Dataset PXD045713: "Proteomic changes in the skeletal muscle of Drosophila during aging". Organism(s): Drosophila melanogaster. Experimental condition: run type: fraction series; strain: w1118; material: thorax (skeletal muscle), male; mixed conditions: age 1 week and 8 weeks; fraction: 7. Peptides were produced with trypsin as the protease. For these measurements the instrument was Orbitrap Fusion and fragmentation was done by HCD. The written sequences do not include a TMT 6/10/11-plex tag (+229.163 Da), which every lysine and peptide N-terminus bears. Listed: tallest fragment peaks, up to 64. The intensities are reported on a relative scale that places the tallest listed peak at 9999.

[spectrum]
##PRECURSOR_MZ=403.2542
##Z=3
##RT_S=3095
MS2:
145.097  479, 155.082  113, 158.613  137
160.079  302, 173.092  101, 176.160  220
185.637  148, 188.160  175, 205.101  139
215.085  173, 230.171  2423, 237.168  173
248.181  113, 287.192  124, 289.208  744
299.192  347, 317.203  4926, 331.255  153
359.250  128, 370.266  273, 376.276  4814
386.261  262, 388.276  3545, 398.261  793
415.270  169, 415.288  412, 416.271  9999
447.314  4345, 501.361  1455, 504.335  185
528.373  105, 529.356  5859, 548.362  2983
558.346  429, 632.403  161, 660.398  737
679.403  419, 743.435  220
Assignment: SVIMTAK
How sure: favoured, 75%
Could also be: SVLMTAK (outside chance, 20%)
The sequence fits with Ile and with Leu.
Observed mass: 1206.741 Da
Explained peaks, assuming the first:
  145.097 int TA-CO
  155.082 int TA-H2O
  173.092 int TA
  230.171 tag ion
  289.208 a1
  317.203 b1
  359.250 y1-NH3
  376.276 y1
  388.276 a2
  398.261 b2-H2O
  416.271 b2
  447.314 y2
  501.361 a3
  529.356 b3
  548.362 y3
  632.403 a4
  660.398 b4
  679.403 y4
  743.435 b5-H2O